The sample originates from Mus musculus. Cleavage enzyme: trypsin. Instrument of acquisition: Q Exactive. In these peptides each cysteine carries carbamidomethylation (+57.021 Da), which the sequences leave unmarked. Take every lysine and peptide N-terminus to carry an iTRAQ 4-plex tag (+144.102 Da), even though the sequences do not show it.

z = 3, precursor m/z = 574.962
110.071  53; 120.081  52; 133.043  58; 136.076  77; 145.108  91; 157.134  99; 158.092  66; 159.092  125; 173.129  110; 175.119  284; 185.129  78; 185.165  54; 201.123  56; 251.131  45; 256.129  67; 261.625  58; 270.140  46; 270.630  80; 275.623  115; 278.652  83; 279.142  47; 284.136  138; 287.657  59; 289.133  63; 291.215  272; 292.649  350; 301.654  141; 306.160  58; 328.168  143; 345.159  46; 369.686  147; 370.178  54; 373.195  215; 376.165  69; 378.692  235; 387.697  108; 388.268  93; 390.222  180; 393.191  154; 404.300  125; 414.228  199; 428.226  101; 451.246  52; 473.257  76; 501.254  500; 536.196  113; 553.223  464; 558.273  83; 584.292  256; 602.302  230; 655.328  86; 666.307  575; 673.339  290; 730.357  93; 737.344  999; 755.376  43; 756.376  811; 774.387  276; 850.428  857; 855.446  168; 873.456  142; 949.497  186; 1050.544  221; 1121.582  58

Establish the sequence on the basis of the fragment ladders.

Converting the precursor at m/z 574.962 (3+) to neutral mass gives 1721.864 Da.

y series, reading in from the C-terminus, initial value water plus a proton (19.018):
y1 175.119: +156.101 = R
y2 306.160: +131.041 = M
y3 393.191: +87.031 = S
y4 553.223: +160.032 = C(+57.02)
y5 666.307: +113.084 = L/I
y6 737.344: +71.037 = A
y7 850.428: +113.084 = L/I
y8 949.497: +99.069 = V
y9 1050.544: +101.047 = T
y10 1121.582: +71.038 = A
From: last y ion; to: whole peptide (MH+); difference: 601.29 = residues not identified by this step

b series, N-terminal end first, starting from the mass of a proton (1.007):
b(n) 373.195: +372.188 = a gap that could be M + P, or N + N, after taking off the terminal +144.10
b(n) 501.254: +128.059 = Q
b(n) 602.302: +101.048 = T
b(n) 673.339: +71.037 = A
b(n) 774.387: +101.048 = T
b(n) 873.456: +99.069 = V

The steps fix <gap 372.188>QTATVLALCSMR, where a mass stands for residues that they leave open. I and L are not distinguished.

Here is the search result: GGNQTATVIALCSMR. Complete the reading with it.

The gap of 372.188 is [iTRAQ4plex]-GGN, calculated 372.188.
Peptide mass: 1721.867 Da (calculated).

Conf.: 0.99
Interpreted peaks: 133.043: immonium C(cam), 145.108: cleaved tag, 157.134: IA-CO internal, 158.092: y1-NH3, 173.129: TV-CO internal, 175.119: y1, 185.129: IA internal, 201.123: TV internal, 289.133: y2-NH3, 306.160: y2, 345.159: ALC internal, 373.195: b3, 376.165: y3-NH3, 393.191: y3, 473.257: a4, 501.254: b4, 536.196: y4-NH3, 553.223: y4, 584.292: b5-H2O, 602.302: b5, 655.328: b6-H2O, 666.307: y5, 673.339: b6, 737.344: y6, 756.376: b7-H2O, 774.387: b7, 850.428: y7, 855.446: b8-H2O, 873.456: b8, 949.497: y8, 1050.544: y9, 1121.582: y10